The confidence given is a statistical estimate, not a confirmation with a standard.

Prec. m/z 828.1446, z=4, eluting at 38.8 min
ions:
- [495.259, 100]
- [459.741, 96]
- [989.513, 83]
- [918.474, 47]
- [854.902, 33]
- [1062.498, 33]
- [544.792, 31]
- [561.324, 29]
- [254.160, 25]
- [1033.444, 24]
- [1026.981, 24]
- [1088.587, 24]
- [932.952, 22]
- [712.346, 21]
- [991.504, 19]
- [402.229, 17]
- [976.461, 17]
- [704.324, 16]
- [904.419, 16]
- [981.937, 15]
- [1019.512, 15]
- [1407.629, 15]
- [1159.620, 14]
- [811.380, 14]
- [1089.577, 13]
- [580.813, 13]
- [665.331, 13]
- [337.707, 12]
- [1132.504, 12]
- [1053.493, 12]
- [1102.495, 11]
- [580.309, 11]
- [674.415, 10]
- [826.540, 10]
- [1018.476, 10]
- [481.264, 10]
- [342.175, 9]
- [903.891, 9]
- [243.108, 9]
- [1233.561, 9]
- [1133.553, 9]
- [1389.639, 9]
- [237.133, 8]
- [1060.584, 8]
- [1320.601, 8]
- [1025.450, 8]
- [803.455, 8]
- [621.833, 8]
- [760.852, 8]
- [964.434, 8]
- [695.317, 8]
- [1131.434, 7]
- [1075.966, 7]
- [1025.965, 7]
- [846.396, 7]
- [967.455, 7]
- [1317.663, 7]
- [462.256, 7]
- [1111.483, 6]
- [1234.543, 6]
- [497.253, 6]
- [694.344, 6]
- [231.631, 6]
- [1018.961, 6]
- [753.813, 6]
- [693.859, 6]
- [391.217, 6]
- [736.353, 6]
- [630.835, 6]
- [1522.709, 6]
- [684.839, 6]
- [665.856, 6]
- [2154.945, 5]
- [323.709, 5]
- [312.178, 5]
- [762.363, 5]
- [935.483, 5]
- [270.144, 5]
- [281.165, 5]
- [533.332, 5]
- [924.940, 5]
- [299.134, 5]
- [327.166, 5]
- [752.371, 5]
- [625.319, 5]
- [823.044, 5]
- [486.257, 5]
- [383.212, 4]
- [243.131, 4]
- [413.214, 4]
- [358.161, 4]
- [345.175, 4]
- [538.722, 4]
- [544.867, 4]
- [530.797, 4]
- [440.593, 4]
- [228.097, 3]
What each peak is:
y2+ +HR	312.18
y3+ +A	383.21
y4+ +N	497.25
y5+ +Q	625.32
y6+ +S	712.35
y8+ +HD	964.43
y9+ +S(+79.97)	1131.43
y16++	903.89
y18++ +GV	981.94
y19++ +S	1025.45
y20++ +T	1075.97
y21++ +A	1111.48
b2+ +RP	254.16
b3+ +H	391.22
b4+ +A	462.26
b4++	231.63
b5+ +V	561.32
b5++	281.17
b6+ +I	674.42
b6++	337.71
b7+ +E	803.46
b7++	402.23
b8+ +D	918.47
b8++	459.74
b9+ +A	989.51
b9++	495.26
b10+ +V	1088.59
b10++	544.79
b11+ +A	1159.62
b11++	580.31
b12++ +T	630.84
b28+++	976.46
y6-H2O+	694.34
y6-NH3+	695.32
y9-H3PO4+	1033.44
y10-H3PO4+	1132.50
y11-H3PO4+	1233.56
y12-H3PO4+	1320.60
y13-H3PO4+	1407.63
y13-H3PO4++	704.32
y14-H3PO4++	760.85
y15-H3PO4++	811.38
y16-H3PO4++	854.90
y18-H3PO4++	932.95
y20-H3PO4++	1026.98
y21-H3PO4++	1062.50
y21-H2O++	1102.50
b2-NH3+	237.13
b9-H2O++	486.26
b12-H2O++	621.83
b14-H2O++	693.86
a5+	533.33
a10+	1060.58
int(QN)	243.11
int(IE)	243.13
int(TSGV)	345.18
int(IED)	358.16
b11++ 13C	580.81
Match: RPHAVIEDAVATSGVSTLSSTVS(+79.97)HDSQNAHR, probability 98%
PTMs: phosphorylation on S23 | Chemical formula: C133H218N45O52P | Calculated mass: 3308.5535 Da | Precursor error: -1.3 ppm | Share of listed intensity explained: 77% | Backbone bonds with an ion: 20 of 30 | Protein match: mitogen-activated protein kinase kinase kinase (MAP3K5, A0A8C0M897) | Protein's organism: Canis lupus | Order not fixed by the main ion series: R1-P2, G14-V15, S16-V22, H24-D25, H30-R31

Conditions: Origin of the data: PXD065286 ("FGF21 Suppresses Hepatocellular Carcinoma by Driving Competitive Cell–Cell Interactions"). The specimen is from Canis lupus familiaris. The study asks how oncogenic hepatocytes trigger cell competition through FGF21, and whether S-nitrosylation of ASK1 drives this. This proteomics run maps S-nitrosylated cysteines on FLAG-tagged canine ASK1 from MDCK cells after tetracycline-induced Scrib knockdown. The sample: strain: MDCK; material: cells; genotype: FLAG-tagged ASK1 stable expression with tetracycline-inducible Scrib shRNA; extract: biotin switch, anti-FLAG immunoprecipitation of ASK1, trypsin digest. Proteins were proteolysed with trypsin. Instrument | Q Exactive.